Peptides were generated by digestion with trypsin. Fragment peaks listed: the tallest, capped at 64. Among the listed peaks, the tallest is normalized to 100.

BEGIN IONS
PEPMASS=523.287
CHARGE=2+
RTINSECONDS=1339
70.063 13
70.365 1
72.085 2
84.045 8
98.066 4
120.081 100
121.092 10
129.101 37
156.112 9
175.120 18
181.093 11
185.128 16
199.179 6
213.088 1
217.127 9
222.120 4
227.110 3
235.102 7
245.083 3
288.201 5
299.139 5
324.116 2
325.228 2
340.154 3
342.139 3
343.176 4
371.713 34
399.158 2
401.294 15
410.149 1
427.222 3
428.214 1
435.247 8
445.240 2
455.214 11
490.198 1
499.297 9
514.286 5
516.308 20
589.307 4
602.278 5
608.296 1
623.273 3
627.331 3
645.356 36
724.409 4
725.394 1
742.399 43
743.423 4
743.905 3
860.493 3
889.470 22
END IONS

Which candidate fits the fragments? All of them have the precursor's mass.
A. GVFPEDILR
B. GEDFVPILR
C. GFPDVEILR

GVFPEDILR, listed as A.

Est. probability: 99%
Ions assigned:
70.063  P immonium
84.045  E-H2O immonium
120.081  F immonium
129.101  a2
175.120  y1
288.201  y2
371.713  y6++
401.294  y3
445.240  y7++
455.214  int(PEDI)
499.297  y4-NH3
514.286  precursor-H2O++
516.308  y4
627.331  y5-H2O
645.356  y5
724.409  y6-H2O
725.394  y6-NH3
742.399  y6
889.470  y7